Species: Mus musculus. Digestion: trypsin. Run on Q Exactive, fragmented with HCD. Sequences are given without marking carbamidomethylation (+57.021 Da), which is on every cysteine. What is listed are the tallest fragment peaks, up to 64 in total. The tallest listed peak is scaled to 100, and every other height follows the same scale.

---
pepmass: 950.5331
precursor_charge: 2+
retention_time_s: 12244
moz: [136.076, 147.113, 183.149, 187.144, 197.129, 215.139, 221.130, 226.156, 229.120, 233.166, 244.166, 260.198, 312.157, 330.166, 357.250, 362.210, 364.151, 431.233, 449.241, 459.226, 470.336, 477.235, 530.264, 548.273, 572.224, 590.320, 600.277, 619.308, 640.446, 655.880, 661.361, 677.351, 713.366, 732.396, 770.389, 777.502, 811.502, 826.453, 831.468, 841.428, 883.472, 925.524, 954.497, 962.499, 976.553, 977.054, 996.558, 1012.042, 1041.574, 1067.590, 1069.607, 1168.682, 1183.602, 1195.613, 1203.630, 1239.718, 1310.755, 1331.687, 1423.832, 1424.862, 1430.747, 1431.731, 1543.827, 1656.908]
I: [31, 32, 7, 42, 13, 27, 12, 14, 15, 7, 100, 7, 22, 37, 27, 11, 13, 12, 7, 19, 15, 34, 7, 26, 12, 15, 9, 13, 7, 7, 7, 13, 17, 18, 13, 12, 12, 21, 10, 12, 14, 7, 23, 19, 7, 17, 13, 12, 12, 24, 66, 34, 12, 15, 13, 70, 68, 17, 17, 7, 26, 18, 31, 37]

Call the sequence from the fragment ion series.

The neutral mass of the precursor (m/z 950.5331, 2+) is 1899.052 Da.

The y series is read from the C-terminus and starts from water plus a proton (19.018):
y1 147.113: +128.095 = K
y2 244.166: +97.053 = P
y3 357.250: +113.084 = L/I
y4 470.336: +113.086 = L/I
y6 640.446: +170.110 = a gap that could be A + V, or G + L/I
y7 777.502: +137.056 = H
y9 1069.607: +292.105 = a gap that could be E + Y
y10 1168.682: +99.075 = V
y11 1239.718: +71.036 = A
y12 1310.755: +71.037 = A
y13 1423.832: +113.077 = L/I
From the last y ion to the whole peptide (MH+): 476.23 = a gap, left open

b series, N-terminal end first, starting from the mass of a proton (1.007):
b2 229.120: +228.113 = a gap that could be D + L/I, or E + V, or M + P
b3 330.166: +101.046 = T
b4 477.235: +147.069 = F
b5 590.320: +113.085 = L/I
b6 661.361: +71.041 = A
b7 732.396: +71.035 = A
b8 831.468: +99.072 = V
b? 1331.687: +500.219 = a gap, left open
b? 1430.747: +99.060 = V
b? 1543.827: +113.080 = L/I
b? 1656.908: +113.081 = L/I
From the last b ion to the whole peptide (MH+ - H2O): 225.14 = a gap that could be K + P

Given the precursor mass, the b ion at 1331.687 and the y ion at 640.446 break bonds that are 71.07 apart: A

Partial sequence: <gap 228.113>TFLAAV<gap 292.105>HAVLLPK. Mass does not tell L from I, so L stands for either.

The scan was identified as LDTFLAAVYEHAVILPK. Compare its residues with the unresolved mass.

LD accounts for the 228.113 gap (calc. 228.111).
YE accounts for the 292.105 gap (calc. 292.106).
The whole peptide comes to 1899.051 Da, against 1899.052 measured.

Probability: 99%
Peak identities: 136.076: Y immonium; 147.113: y1; 226.156: y2-18; 229.120: b2; 244.166: y2; 312.157: b3-18; 330.166: b3; 357.250: y3; 362.210: TFL internal; 364.151: DTF internal; 449.241: a4; 459.226: b4-18; 470.336: y4; 477.235: b4; 590.320: b5; 640.446: y6; 655.880: y12^2; 661.361: b6; 732.396: b7; 777.502: y7; 831.468: b8; 1069.607: y9; 1168.682: y10; 1239.718: y11; 1310.755: y12; 1331.687: b12; 1423.832: y13; 1430.747: b13; 1543.827: b14; 1656.908: b15